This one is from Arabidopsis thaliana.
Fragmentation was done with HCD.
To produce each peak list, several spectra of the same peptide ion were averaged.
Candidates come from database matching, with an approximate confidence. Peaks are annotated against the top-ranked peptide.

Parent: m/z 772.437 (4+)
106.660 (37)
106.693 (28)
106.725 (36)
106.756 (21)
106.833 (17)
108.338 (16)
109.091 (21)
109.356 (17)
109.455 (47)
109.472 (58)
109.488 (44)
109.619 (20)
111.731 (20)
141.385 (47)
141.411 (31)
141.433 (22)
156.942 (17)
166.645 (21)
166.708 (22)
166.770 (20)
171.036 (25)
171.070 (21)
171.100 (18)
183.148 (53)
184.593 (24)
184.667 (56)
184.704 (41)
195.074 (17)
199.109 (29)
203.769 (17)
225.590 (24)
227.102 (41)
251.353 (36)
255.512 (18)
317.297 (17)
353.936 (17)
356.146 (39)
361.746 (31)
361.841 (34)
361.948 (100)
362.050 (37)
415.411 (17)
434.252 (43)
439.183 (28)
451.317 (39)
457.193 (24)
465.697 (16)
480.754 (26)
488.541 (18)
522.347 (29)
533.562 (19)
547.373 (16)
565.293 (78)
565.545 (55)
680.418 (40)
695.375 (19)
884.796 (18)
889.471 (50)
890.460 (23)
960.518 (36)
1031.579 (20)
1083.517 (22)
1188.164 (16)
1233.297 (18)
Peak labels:
451.317: y1 +K[iTRAQ8plex]
522.347: y2 +A
680.418: y4 +SA
434.252: b1 +[iTRAQ8plex]-E
565.293: b2 +M
889.471: b6
960.518: b7 +A
890.460: b6 isotope
Match: [iTRAQ8plex]-EMPIGGAALDLVGVPLPEETISAAK[iTRAQ8plex]
ID confidence: very likely, 90%
Matched intensity: 18%; Species: Arabidopsis thaliana